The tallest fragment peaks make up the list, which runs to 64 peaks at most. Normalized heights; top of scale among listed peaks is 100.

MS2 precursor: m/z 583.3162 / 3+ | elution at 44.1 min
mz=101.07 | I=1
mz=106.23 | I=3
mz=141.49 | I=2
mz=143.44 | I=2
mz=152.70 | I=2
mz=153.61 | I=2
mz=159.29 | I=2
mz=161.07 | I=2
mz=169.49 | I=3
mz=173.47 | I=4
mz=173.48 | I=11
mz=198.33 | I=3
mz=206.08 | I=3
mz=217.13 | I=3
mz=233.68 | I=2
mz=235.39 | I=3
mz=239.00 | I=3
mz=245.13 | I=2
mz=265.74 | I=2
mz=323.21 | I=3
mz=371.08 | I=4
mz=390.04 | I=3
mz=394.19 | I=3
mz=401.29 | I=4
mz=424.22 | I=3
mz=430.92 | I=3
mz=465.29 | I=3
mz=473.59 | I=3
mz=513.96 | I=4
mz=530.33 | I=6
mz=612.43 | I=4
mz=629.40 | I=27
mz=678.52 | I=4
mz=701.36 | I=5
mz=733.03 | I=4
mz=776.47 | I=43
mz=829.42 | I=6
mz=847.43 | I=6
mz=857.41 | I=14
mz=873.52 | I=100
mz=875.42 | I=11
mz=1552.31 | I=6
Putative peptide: SRKEAESSPFVERLL
Certainty: 90%
Lower-ranked matches: none
Modifications: none | Chemical formula: C76H126N22O25 | Monoisotopic mass: 1746.9264 Da | Error: +0.2 ppm | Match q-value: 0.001 | Observed mass: 1746.927 Da
Ions assigned:
- y3, 401.29
- y4, 530.33
- y5, 629.40
- y6, 776.47
- y7, 873.52
- b6, 701.36
- b8, 875.42
- b8-H2O, 857.41
- PF-CO internal, 217.13
- PF internal, 245.13

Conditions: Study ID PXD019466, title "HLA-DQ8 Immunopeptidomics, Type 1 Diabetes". Source species: Homo sapiens. Conditions of this sample: material: B lymphoblastoid cells (EBV-transformed), HLA-DQ8 immunopurified peptides; extract: anti-HLA-DQ immunoaffinity, acid elution. The peptides were measured without protease digestion. Spectra were acquired on Orbitrap Fusion.